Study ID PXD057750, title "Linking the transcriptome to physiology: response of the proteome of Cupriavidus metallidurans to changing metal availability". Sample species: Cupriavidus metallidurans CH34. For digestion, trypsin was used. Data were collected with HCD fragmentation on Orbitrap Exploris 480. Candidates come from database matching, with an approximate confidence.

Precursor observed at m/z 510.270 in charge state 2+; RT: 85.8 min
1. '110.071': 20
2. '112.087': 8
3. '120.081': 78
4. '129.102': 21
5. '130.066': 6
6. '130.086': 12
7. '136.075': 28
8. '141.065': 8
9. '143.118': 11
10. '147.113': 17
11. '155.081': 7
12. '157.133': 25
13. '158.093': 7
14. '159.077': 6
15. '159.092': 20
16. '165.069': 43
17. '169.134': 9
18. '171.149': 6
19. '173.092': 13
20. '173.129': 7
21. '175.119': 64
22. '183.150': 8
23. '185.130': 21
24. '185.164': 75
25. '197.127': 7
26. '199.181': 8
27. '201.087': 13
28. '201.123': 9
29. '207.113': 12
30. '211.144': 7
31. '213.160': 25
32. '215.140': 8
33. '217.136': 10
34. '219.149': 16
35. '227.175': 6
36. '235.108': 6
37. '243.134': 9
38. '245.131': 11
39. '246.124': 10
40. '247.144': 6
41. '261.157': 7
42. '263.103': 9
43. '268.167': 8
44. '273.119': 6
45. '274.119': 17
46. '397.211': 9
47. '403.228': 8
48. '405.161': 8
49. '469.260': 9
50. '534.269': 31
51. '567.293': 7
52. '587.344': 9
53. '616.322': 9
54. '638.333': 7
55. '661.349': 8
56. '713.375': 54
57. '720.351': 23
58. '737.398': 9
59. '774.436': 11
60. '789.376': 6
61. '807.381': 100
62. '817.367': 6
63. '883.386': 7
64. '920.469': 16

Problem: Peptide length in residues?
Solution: Length: 8 residues.

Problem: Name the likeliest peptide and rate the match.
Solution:
1. VLSWMIDR 0.99

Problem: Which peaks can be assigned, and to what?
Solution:
m/z 112.087: R-NH3 immonium
m/z 158.093: y1-NH3
m/z 159.092: W immonium
m/z 175.119: y1
m/z 185.164: a2
m/z 213.160: b2
m/z 273.119: y2-NH3
m/z 403.228: y3
m/z 405.161: int. SWM
m/z 534.269: y4
m/z 720.351: y5
m/z 789.376: y6-H2O
m/z 807.381: y6
m/z 920.469: y7

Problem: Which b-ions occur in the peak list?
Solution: b2.

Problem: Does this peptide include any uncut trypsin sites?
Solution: No missed sites.

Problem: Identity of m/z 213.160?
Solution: At m/z 213.160 the ion is b2, which denotes the first 2 residues (VL), charge 1+.